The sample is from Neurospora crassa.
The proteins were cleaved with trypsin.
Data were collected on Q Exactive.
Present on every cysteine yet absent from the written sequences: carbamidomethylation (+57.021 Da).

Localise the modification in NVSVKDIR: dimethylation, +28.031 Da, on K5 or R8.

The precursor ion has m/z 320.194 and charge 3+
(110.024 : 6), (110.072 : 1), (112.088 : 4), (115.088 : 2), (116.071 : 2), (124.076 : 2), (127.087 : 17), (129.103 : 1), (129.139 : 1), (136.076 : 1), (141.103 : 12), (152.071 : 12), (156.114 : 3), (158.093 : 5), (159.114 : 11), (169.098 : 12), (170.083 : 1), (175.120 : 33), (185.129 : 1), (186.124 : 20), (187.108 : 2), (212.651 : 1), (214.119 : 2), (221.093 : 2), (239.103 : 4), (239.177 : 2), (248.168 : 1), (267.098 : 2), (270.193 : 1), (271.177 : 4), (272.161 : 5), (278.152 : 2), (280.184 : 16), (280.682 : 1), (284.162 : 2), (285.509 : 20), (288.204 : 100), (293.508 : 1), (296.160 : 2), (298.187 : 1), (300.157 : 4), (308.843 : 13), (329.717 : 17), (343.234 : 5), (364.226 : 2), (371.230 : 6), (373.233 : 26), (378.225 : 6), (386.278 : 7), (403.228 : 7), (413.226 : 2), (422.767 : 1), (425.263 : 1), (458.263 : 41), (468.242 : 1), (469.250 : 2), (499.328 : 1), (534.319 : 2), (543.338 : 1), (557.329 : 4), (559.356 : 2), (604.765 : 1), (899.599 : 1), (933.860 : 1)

Compatible with y1 at 175.120, y2 at 288.204 and y3 at 403.228: K5. Not compatible: R8. With the modification at K5, the peptide reads NVSVK[Dimethyl]DIR.

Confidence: 90%
Peak labels: 288.20 [y2], 458.26 [internal-SVK[Dimethyl]D], 175.12 [y1], 373.23 [y6++], 186.12 [a2], 329.72 [y5++], 280.18 [y4++], 169.10 [internal-VS-H2O], 159.11 [internal-VS-CO], 403.23 [y3], 371.23 [internal-VK[Dimethyl]D], 158.09 [y1-NH3], 343.23 [internal-SVK[Dimethyl]], 272.16 [internal-K[Dimethyl]D], 271.18 [y2-NH3], 112.09 [imm. R-NH3], 364.23 [y6-H2O++], 559.36 [y4], 214.12 [b2], 187.11 [internal-VS], 422.77 [y7++], 270.19 [y2-H2O]